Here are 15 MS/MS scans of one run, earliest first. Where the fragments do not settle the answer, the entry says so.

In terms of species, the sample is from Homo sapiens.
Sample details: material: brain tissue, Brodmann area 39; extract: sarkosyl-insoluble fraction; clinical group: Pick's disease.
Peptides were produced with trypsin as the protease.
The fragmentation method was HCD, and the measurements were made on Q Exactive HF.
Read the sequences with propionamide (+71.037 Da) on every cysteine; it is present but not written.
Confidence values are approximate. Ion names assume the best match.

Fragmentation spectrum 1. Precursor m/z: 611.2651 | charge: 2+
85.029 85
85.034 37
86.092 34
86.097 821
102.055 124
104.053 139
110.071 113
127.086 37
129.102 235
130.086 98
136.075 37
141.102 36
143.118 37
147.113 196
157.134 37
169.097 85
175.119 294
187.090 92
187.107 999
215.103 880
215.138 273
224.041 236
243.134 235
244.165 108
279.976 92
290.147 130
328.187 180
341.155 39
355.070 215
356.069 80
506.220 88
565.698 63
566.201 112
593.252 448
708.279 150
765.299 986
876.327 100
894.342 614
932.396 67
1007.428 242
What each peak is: {"y1 +R": 175.119, "y2 +D": 290.147, "y4 +SE": 506.220, "y5 +S": 593.252, "y6 +D": 708.279, "y7 +G": 765.299, "y8 +E": 894.342, "y9 +L": 1007.428, "b2 +DV": 215.103, "b3 +L": 328.187, "y8-H2O": 876.327, "a2": 187.107, "int(LE-CO)": 215.138, "int(LE)": 243.134, "Imm-L/I": 86.097, "Imm-E": 102.055}
Proposed sequence: DVLEGDSSEDR
Certainty: 99%
Other possibilities: none found
Modified residues: none; Matched intensity: 74%; Protein: Brevican core protein (BCAN, Q96GW7); Protein positions: 23-33; Neutral mass: 1220.516 Da; Termini: one end was not made by the enzyme

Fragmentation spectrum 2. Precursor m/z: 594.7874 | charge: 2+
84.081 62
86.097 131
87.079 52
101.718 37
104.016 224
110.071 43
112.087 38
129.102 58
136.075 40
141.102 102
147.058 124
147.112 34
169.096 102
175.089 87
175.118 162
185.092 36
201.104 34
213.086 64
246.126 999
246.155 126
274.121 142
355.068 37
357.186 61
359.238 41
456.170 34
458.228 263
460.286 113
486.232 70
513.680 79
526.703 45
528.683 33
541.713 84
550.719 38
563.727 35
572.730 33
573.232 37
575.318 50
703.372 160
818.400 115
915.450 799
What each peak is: {"y1 +R": 175.118, "y3 +AI": 359.238, "y4 +T": 460.286, "y5 +D": 575.318, "y6 +Q": 703.372, "y7 +D": 818.400, "y8 +P": 915.450, "y8^2": 458.228, "b2 +CV": 274.121, "a1": 147.058, "a2": 246.126, "int(PD-CO)": 185.092, "int(PD)": 213.086, "int(PDQD)": 456.170, "Imm-L/I": 86.097, "Imm-R-NH3": 112.087}
Proposed sequence: CVPDQDTAIR
Certainty: 99%
Other possibilities: none found
Modified residues: only the fixed ones; Matched intensity: 68%; Neutral mass: 1187.560 Da; Termini: one end was not made by the enzyme

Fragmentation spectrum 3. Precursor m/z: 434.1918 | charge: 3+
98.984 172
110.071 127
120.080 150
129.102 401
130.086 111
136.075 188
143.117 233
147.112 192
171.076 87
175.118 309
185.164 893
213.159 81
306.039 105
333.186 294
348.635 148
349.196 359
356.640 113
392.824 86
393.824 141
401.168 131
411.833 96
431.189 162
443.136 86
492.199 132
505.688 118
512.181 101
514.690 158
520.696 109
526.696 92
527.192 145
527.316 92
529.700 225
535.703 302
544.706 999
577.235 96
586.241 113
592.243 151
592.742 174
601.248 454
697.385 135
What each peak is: {"y1 +R": 175.118, "y3 +SA": 333.186, "y10^2": 544.706, "y11^2 +I": 601.248, "y11^3": 401.168, "b2 +VI": 213.159, "y6-NH3^2": 348.635, "y10-H2O^2": 535.703, "y11-H2O^2": 592.243, "a2": 185.164, "y11-H2O^2 13C": 592.742}
Proposed sequence: VIGSGCNLDSAR + a calcium ion in place of two protons (+37.947 Da) (site open)
Certainty: 25%
Other possibilities: none found
Neutral mass: 1299.554 Da

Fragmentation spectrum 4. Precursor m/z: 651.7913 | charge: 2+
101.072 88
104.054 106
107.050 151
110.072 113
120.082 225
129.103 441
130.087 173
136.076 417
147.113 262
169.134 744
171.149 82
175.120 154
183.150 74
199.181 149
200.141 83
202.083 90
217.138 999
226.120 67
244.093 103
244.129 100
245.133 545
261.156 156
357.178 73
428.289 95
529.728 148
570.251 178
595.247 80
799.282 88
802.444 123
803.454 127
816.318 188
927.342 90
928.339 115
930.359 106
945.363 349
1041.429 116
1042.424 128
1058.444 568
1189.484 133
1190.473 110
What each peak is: {"y1 +K": 147.113, "y2 +N": 261.156, "y7": 816.318, "y8 +E": 945.363, "y9 +I": 1058.444, "y9^2": 529.728, "y10 +M": 1189.484, "y10^2": 595.247, "b2 +LM": 245.133, "b9": 1042.424, "y1-H2O": 129.103, "y1-NH3": 130.087, "y2-NH3": 244.129, "y8-NH3": 928.339, "y9-NH3": 1041.429, "a2": 217.138, "int(EN)": 244.093, "Imm-M": 104.054}
Proposed sequence: LMIEMDGTENK with a sodium ion in place of a proton (+21.982 Da) (unlocalised)
Certainty: 90%
Other possibilities: none found
Protein: Alpha-enolase (ENO1, P06733); Protein positions: 93-103; Neutral mass: 1301.568 Da

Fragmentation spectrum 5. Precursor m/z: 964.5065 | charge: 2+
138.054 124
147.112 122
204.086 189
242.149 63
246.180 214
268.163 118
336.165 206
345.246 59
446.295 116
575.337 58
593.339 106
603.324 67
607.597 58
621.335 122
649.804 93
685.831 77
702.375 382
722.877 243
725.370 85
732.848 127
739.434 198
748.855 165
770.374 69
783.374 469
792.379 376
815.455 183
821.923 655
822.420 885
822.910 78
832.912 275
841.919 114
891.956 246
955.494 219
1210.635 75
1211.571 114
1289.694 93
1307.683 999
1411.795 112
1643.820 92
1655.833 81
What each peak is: {"y1 +K": 147.112, "y2 +V": 246.180, "y3 +V": 345.246, "y4 +T": 446.295, "y12": 1210.635, "y13 +P": 1307.683, "y14^2 +H": 722.877, "y16^2 +PT": 821.923, "b6": 621.335, "b12": 1211.571, "b16^2": 792.379, "b17^2 +V": 841.919, "y8-NH3": 815.455, "b3-H2O": 268.163, "b6-H2O": 603.324, "b15-H2O^2": 732.848, "b16-H2O^2": 783.374, "b17-H2O^2": 832.912, "a6": 593.339, "p-H2O^2": 955.494, "int(PTH)": 336.165, "y16^2 13C": 822.420}
Proposed sequence: VSVPTHPEAVGDASLTVVK with a sodium ion in place of a proton (+21.982 Da) (unlocalised)
Certainty: 90%
Other possibilities: none found
Protein: Versican core protein (VCAN, P13611); Protein positions: 101-119; Neutral mass: 1926.998 Da

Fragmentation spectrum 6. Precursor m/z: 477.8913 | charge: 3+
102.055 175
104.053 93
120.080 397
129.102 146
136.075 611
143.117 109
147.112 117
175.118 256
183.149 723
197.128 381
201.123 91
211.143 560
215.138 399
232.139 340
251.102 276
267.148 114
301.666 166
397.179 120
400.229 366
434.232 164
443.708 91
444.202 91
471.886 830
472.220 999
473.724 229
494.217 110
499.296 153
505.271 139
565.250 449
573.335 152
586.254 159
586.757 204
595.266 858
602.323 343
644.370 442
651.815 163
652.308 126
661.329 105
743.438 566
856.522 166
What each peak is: {"y1 +R": 175.118, "y4 +GPA": 400.229, "y5 +V": 499.296, "y11^2": 595.266, "y11^3": 397.179, "y12^2 +L": 651.815, "y11-H2O^2": 586.254, "y11-NH3^2": 586.757, "a1": 102.055, "a2": 215.138, "p-H2O^3": 471.886, "p-NH3^3": 472.220, "Imm-F": 120.080, "Imm-Y": 136.075}
Proposed sequence: ELGGEVFYVGPAR and a calcium ion in place of two protons (+37.947 Da), position not fixed by the fragments
Certainty: 40%
Other possibilities: none found
Neutral mass: 1430.652 Da

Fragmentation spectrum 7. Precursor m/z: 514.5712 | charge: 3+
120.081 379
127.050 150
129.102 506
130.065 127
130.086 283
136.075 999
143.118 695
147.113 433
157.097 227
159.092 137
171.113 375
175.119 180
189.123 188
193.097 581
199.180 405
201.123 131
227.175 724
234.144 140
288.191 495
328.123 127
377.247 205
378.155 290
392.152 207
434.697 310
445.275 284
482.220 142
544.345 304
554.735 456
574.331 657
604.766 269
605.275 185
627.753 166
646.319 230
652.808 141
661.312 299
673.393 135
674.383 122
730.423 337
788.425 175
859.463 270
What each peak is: {"y1 +K": 147.113, "y5": 646.319, "y10^2": 604.766, "y11^2 +L": 661.312, "y1-H2O": 129.102, "y1-NH3": 130.086, "y11-NH3^2": 652.808, "a2": 193.097, "Imm-Y": 136.075}
Proposed sequence: GYLGPEQLPDCLK, carrying a calcium ion in place of two protons (+37.947 Da) at an undetermined site
Certainty: 40%
Other possibilities: none found
Neutral mass: 1540.692 Da

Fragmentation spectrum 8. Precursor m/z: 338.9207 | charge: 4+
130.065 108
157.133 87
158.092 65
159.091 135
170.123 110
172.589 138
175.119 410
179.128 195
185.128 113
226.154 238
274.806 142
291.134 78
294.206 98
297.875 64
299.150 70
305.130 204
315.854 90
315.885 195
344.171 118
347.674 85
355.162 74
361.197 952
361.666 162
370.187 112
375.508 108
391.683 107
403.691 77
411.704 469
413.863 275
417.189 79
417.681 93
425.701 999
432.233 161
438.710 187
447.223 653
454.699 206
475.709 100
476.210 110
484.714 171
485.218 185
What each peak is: {"y1 +R": 175.119, "y2 +W": 361.197, "y3 +A": 432.233, "y8^2": 484.714, "b2 +LA": 185.128, "y1-NH3": 158.092, "y2-NH3": 344.171, "y2-NH3^2": 172.589, "y8-H2O^2": 475.709, "a2": 157.133, "Imm-W": 159.091, "y8-H2O^2 13C": 476.210, "y8^2 13C": 485.218}
Proposed sequence: LATVGELQAAWR, carrying a calcium ion in place of two protons (+37.947 Da) at an undetermined site
Certainty: 40%
Other possibilities: none found
Neutral mass: 1351.654 Da

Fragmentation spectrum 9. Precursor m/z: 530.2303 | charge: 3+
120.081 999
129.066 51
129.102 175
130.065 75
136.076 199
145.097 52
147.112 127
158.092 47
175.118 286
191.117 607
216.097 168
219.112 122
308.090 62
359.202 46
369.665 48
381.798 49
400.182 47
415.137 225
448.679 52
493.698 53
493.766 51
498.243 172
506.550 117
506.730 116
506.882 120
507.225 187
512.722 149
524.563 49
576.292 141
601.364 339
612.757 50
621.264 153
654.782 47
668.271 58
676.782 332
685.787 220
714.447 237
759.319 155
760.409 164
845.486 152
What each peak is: {"y1 +R": 175.118, "y4 +CNL": 576.292, "y6 +AL": 760.409, "y8^2 +VD[Cation:Ca]": 506.730, "y10^2 +ND": 621.264, "y11^2 +E": 685.787, "y12^2 +F": 759.319, "y12^3": 506.550, "b2 +AF": 219.112, "y1-NH3": 158.092, "y7-NH3^2": 448.679, "y10-NH3^2": 612.757, "y11-H2O^2": 676.782, "a2": 191.117, "Imm-F": 120.081, "y12^3 13C": 506.882}
Proposed sequence: AFENDVDALCNLR plus a calcium ion in place of two protons (+37.947 Da), site not determined
Certainty: 90%
Other possibilities: none found
Protein: Propionyl-CoA carboxylase beta chain, mitochondrial (PCCB, P05166); Protein positions: 260-272; Neutral mass: 1587.669 Da

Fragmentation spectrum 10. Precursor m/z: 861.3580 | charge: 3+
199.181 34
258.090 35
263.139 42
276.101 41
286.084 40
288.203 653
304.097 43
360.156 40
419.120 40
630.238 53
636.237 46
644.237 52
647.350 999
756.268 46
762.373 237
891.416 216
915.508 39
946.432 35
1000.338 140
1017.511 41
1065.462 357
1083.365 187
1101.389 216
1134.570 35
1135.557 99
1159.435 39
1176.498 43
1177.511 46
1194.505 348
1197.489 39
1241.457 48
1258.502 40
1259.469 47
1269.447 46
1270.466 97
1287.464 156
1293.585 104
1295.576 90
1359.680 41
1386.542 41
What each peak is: {"y2 +LR": 288.203, "y5 +PFD": 647.350, "y6 +D": 762.373, "y7 +E": 891.416, "y8 +C": 1065.462, "y9 +E": 1194.505, "y10 +V": 1293.585, "b6": 756.268, "b8 +ED": 1000.338, "b9 +T": 1101.389, "b10 +W": 1287.464, "b10^2": 644.237, "b11 +V": 1386.542, "y9-H2O": 1176.498, "b9-H2O": 1083.365, "b10-H2O": 1269.447, "a10": 1259.469, "int(TC-H2O)": 258.090, "int(TC)": 276.101, "int(EC-H2O)": 286.084, "int(EC)": 304.097, "int(DPF)": 360.156, "int(CED)": 419.120, "y9-H2O 13C": 1177.511}
Proposed sequence: NTCNHDEDTWVECEDPFDLR at M+2
Certainty: 99%
Other possibilities: none found
Modified residues: only the fixed ones; Matched intensity: 84%; Protein: CD5 antigen-like (CD5L, O43866); Protein positions: 226-245; Neutral mass: 2581.052 Da (M+2 peak)

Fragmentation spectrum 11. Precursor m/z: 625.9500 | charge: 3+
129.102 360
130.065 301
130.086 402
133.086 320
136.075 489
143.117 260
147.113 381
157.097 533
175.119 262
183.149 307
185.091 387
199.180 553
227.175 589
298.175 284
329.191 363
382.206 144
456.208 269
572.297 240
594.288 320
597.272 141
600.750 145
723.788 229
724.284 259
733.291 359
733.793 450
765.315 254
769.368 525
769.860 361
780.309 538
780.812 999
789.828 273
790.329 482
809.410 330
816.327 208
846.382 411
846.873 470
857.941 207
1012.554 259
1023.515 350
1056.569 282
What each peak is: {"y1 +K": 147.113, "y12^2": 733.291, "y13^2 +I": 789.828, "y14^2 +L": 846.382, "b2 +SP": 185.091, "b3 +L": 298.175, "y1-H2O": 129.102, "y1-NH3": 130.086, "y12-H2O^2": 724.284, "a2": 157.097, "y12^2 13C": 733.793, "y13^2 13C": 790.329}
Proposed sequence: SPLIIFSDCDMNNAVK plus a calcium ion in place of two protons (+37.947 Da), site not determined
Certainty: 40%
Other possibilities: none found
Neutral mass: 1874.828 Da

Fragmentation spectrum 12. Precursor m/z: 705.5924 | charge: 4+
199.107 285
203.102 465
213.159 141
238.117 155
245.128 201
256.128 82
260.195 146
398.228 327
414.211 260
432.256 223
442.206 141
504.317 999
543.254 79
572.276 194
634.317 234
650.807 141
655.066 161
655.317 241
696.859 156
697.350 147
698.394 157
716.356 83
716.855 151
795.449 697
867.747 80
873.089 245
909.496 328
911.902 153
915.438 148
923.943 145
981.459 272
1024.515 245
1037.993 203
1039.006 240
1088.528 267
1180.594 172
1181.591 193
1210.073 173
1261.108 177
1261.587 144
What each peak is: -
Proposed sequence: no reliable match
Neutral mass: 2818.340 Da

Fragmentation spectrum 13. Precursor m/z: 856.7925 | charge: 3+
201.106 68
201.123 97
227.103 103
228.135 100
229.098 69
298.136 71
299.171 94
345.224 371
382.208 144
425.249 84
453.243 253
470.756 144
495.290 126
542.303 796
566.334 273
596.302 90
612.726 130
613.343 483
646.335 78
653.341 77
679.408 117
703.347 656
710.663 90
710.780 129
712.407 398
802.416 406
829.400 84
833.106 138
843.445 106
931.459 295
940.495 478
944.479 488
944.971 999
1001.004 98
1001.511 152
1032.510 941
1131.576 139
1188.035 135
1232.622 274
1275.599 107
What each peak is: {"y8": 1032.510, "y17^2": 944.479, "y18^2 +L": 1001.004, "b6": 453.243, "b7 +I": 566.334, "b8 +L": 679.408, "a6": 425.249, "int(GGL)": 228.135, "int(PGGGL)": 382.208, "int(PGGGLI)": 495.290, "y18^2 13C": 1001.511}
Proposed sequence: APGGGLILPGSLTASLECVKEETPR at M+2
Certainty: 60%
Other possibilities: none found
Neutral mass: 2567.356 Da (M+2 peak)

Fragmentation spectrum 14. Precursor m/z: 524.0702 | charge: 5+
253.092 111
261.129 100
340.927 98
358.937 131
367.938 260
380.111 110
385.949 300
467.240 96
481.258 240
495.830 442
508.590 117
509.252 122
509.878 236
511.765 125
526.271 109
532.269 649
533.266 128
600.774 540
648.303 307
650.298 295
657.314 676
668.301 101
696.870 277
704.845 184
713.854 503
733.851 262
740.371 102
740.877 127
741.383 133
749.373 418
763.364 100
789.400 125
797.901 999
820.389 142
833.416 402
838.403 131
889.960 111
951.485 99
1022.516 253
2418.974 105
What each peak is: {"y11^2": 600.774, "y12^2 +I": 657.314, "y13^2 +L": 713.854, "y14^2 +A": 749.373, "y15^2 +P": 797.901, "y16^2 +A": 833.416, "y17^2 +I": 889.960, "b8": 838.403, "b9 +I": 951.485, "b10 +A": 1022.516, "b10^2": 511.765, "y12-H2O^2": 648.303, "y13-H2O^2": 704.845, "y14-H2O^2": 740.371, "b8-H2O": 820.389, "b9-H2O^2": 467.240, "int(DH)": 253.092, "y14-H2O^2 13C": 740.877, "y14-H2O^2 13C2": 741.383}
Proposed sequence: AVDHINSTIAPALISSGLSVVEQEK plus a calcium ion in place of two protons (+37.947 Da), site not determined
Certainty: 40%
Other possibilities: none found
Neutral mass: 2615.315 Da

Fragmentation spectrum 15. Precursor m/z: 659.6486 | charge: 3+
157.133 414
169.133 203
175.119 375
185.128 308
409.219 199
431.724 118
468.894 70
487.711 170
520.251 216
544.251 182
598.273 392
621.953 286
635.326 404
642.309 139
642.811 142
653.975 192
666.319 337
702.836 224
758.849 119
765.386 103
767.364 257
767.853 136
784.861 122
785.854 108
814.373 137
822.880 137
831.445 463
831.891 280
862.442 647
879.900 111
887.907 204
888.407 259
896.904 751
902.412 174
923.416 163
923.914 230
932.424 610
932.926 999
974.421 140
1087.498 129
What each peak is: {"y1 +R": 175.119, "y3 +SF": 409.219, "y6 +GAE": 666.319, "y7 +V": 765.386, "y8 +P": 862.442, "y8^2": 431.724, "y13^2": 767.364, "y15^2 +MQ": 896.904, "y15^3": 598.273, "y16^2 +A": 932.424, "y16^3": 621.953, "b2 +LA": 185.128, "y4-H2O": 520.251, "y13-NH3^2": 758.849, "y14-NH3^2": 822.880, "y15-H2O^2": 887.907, "y16-H2O^2": 923.416, "y16-NH3^2": 923.914, "a2": 157.133, "p-NH3^3": 653.975, "y15-H2O^2 13C": 888.407, "y16^2 13C": 932.926}
Proposed sequence: LAMQEFMILPVGAESFR with a calcium ion in place of two protons (+37.947 Da); the site is not settled
Certainty: 90%
Other possibilities: none found
Protein: Gamma-enolase (ENO2, P09104); Protein positions: 163-179; Neutral mass: 1975.924 Da